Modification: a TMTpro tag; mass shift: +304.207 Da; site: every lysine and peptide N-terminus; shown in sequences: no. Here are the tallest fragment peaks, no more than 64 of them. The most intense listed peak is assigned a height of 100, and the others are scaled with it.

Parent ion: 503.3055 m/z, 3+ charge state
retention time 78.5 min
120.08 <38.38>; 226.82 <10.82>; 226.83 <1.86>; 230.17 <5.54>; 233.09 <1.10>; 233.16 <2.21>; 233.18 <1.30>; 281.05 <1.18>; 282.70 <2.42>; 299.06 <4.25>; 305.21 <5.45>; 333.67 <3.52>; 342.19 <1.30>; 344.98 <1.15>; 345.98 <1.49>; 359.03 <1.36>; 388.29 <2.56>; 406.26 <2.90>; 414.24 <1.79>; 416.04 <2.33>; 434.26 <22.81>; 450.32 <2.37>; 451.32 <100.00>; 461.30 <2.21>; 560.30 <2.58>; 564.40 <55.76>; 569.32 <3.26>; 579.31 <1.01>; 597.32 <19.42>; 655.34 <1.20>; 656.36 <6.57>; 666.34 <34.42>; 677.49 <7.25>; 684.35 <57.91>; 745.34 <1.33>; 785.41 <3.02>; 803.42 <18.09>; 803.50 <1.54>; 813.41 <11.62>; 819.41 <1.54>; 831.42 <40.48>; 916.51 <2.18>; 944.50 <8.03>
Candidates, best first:
1. EYSFLIK (prob. 98%)
Modified residues: only the fixed ones
Formula: C60[13C]14H116N10[15N]4O18
Mass error: +0.2 ppm
Bond coverage: 6 of 6
Source protein: Adventurous gliding motility protein U (B9G79_14345, A0A1Z3NB59)
Species: Bdellovibrio bacteriovorus
Observed mass: 1506.895 Da
Order not fixed by the main ion series: none
Assigned peaks: 451.32 (y_1) | 684.35 (b_3) | 564.40 (y_2) | 831.42 (b_4) | 120.08 (imm. F) | 666.34 (b_3-H2O) | 434.26 (b_1) | 597.32 (b_2) | 803.42 (a_4) | 813.41 (b_4-H2O) | 944.50 (b_5) | 677.49 (y_3) | 656.36 (a_3) | 305.21 (whole tag) | 569.32 (a_2) | 406.26 (a_1) | 282.70 (y_2++) | 916.51 (a_5) | 579.31 (b_2-H2O)

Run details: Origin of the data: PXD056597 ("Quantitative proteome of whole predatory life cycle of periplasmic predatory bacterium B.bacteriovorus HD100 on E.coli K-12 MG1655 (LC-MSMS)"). Organism of origin: Bdellovibrio bacteriovorus HD100. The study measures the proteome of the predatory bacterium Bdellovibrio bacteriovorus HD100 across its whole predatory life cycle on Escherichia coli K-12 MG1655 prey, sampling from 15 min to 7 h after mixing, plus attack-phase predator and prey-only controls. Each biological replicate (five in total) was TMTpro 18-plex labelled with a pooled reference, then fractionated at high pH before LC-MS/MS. Recorded for this sample: strain: HD100 and K-12 MG1655; material: cell pellet; genotype: wild type; medium: Ca/HEPES buffer. The proteins underwent trypsin digestion. Data were collected on Orbitrap Fusion Lumos.